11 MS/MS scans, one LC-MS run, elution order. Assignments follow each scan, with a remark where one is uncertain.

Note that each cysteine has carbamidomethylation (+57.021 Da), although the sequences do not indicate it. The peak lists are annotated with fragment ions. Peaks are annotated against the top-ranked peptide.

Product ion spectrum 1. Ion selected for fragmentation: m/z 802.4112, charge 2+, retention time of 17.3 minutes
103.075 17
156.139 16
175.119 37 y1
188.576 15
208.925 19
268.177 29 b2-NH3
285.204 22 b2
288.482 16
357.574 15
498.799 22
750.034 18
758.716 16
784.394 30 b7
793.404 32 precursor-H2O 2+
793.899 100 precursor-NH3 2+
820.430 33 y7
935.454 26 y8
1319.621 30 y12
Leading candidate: KRPATDDSSTQNKR
ID confidence: fairly confident
Modifications: none
Elemental formula: C63H110N24O25
Bonds covered: 4 of 13
Residues the ladder does not order: K1-R2, P3-D6, S8-K13

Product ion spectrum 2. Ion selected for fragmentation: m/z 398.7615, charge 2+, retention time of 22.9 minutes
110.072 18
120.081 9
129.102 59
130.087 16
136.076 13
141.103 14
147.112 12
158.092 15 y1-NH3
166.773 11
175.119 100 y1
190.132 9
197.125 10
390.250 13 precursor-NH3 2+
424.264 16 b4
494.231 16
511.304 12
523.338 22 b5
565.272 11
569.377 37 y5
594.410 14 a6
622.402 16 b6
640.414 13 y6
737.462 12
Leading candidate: RAPVVVR
ID confidence: confident
Modifications: none
Elemental formula: C35H65N13O8
Bonds covered: 5 of 6
Residues the ladder does not order: P3-V4

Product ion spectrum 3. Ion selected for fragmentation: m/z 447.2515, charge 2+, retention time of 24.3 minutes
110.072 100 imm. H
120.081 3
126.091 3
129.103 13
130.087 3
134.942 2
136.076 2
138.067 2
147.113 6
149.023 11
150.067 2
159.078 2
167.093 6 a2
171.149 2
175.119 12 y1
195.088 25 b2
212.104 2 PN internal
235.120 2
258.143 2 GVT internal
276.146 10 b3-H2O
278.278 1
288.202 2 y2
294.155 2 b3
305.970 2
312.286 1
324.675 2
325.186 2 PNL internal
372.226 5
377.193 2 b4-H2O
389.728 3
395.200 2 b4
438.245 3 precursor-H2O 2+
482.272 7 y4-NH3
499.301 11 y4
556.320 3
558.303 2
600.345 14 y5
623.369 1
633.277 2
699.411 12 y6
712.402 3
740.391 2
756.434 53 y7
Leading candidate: HGVTPNLR
ID confidence: confident
Modifications: none
Elemental formula: C38H64N14O11
Bonds covered: 6 of 7
Residues the ladder does not order: P5-N6

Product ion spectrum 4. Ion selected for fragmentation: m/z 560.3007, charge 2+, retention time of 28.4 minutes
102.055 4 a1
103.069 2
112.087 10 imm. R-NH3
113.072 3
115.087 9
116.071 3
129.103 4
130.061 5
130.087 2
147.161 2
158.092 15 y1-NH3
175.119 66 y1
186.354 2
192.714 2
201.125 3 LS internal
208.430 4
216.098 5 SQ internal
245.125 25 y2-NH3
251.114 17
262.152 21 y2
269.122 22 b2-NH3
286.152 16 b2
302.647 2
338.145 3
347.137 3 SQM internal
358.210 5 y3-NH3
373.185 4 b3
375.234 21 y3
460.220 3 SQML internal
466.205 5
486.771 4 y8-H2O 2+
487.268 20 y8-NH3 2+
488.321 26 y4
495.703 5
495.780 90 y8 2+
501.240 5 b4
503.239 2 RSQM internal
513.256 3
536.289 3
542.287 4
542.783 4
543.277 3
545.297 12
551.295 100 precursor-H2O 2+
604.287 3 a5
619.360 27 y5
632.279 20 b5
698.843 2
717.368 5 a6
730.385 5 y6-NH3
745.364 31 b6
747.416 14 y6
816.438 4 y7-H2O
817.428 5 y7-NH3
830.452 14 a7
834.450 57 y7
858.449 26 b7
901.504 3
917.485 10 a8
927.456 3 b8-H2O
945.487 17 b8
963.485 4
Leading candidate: ERSQMLLSR
ID confidence: confident
Modifications: none
Elemental formula: C45H82N16O15S
Bonds covered: 8 of 8
Residues the ladder does not order: none

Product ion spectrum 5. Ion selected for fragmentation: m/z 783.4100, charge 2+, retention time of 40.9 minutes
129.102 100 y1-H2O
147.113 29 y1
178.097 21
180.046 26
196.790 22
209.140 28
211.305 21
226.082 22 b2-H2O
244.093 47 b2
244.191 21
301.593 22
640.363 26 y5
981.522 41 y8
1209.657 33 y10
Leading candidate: QDLDINNITTYKK
ID confidence: fairly confident
Modifications: none
Elemental formula: C68H112N18O24
Bonds covered: 5 of 12
Residues the ladder does not order: Q1-D2, D4-I5, N6-I8, T9-K12

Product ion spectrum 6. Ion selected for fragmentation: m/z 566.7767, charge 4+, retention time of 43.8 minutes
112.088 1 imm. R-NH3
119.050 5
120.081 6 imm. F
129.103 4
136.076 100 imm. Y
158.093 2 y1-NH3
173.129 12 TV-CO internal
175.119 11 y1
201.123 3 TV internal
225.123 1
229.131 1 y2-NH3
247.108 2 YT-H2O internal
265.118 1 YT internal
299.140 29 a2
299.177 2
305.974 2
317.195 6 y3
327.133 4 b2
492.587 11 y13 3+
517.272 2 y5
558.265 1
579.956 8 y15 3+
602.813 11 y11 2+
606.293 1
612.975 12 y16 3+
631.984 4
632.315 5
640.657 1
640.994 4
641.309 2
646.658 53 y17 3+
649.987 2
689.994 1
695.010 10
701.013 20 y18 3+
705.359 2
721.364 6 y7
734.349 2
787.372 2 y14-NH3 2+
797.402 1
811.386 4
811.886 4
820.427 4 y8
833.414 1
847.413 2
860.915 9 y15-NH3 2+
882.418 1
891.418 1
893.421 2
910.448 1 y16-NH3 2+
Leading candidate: YYTVFDRDNNRVGFAEAAR
ID confidence: confident
Modifications: none
Elemental formula: C100H146N30O31
Bonds covered: 11 of 18
Residues the ladder does not order: F5-D6, R7-D8, N9-R11, G13-F14, A15-E16

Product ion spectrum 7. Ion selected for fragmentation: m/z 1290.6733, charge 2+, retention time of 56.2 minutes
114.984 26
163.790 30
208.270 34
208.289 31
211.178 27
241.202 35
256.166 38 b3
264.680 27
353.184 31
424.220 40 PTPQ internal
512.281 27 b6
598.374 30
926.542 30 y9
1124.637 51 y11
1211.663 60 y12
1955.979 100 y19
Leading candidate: ALAAQGLPVSCTAESPTPQALATGIR
ID confidence: tentative

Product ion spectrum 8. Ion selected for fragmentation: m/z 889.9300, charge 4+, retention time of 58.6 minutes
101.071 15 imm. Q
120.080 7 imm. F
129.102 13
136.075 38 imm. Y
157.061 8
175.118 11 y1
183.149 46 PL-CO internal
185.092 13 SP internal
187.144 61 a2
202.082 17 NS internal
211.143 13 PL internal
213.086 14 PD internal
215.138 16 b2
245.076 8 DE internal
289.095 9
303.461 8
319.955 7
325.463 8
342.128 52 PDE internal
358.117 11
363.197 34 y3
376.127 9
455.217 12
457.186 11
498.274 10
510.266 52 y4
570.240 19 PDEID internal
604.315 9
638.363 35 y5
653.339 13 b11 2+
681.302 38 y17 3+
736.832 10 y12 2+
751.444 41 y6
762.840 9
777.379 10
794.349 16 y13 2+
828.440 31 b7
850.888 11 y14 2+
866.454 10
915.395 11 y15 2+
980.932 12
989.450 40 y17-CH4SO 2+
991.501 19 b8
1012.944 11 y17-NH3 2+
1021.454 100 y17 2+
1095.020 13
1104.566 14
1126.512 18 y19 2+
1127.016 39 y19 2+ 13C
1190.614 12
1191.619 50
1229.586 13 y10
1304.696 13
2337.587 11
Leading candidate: TLQKLDEYLNSPLPDEIDENSM(ox)EDIKFSTR
ID confidence: fairly confident
Modifications: oxidation on M22
Elemental formula: C153H242N38O57S
Bonds covered: 15 of 29
Residues the ladder does not order: T1-L2, Q3-E7, L9-S11, P12-L13, P14-D15, E19-N20, S21-D24, S28-T29

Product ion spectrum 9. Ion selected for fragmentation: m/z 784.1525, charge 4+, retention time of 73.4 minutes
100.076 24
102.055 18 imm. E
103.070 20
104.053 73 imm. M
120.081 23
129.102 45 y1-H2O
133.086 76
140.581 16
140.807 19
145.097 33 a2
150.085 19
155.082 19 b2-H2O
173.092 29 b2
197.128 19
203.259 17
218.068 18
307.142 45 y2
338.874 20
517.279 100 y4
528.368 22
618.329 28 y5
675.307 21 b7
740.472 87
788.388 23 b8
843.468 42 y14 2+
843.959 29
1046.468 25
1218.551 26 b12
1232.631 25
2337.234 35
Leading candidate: ATMDAGKLVSDEMVVELIEKNLETPLCK
ID confidence: fairly confident
Modifications: only the fixed ones
Elemental formula: C134H229N33O46S3
Bonds covered: 8 of 27
Residues the ladder does not order: A1-T2, M3-K7, V9-E12, M13-V14, V15-E23, P25-L26, C27-K28

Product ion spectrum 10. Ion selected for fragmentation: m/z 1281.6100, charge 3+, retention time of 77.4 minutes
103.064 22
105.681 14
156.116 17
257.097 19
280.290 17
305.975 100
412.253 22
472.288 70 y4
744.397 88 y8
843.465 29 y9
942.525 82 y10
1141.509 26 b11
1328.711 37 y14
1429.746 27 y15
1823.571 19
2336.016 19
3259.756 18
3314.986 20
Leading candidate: LGEPEDCAGIVSFLCSEDASYITGETVVVGGGTPSRL
ID confidence: tentative

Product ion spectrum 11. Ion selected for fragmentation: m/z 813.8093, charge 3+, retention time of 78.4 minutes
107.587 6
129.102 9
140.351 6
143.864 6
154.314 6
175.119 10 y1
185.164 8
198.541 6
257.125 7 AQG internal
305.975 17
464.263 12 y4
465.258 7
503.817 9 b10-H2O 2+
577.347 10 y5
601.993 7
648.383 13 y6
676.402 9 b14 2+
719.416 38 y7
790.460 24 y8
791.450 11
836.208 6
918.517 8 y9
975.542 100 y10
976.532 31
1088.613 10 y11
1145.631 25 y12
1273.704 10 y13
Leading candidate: LDGKVIILTAAAQGIGQAAALAFAR
ID confidence: fairly confident
Modifications: none
Elemental formula: C110H187N31O31
Bonds covered: 11 of 24
Residues the ladder does not order: L1-A12, A22-A24

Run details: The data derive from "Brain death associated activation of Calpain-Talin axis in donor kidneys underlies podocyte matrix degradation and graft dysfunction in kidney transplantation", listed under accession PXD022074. This one is from Homo sapiens. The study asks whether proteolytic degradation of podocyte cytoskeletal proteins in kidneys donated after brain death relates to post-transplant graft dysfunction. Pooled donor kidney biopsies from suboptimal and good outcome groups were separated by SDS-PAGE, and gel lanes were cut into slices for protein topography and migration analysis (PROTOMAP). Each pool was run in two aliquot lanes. Sample conditions: run type: fraction series; material: kidney cortex biopsy, pooled; fraction: gel slice 18. The protease here was trypsin. MS/MS acquired on Q Exactive HF.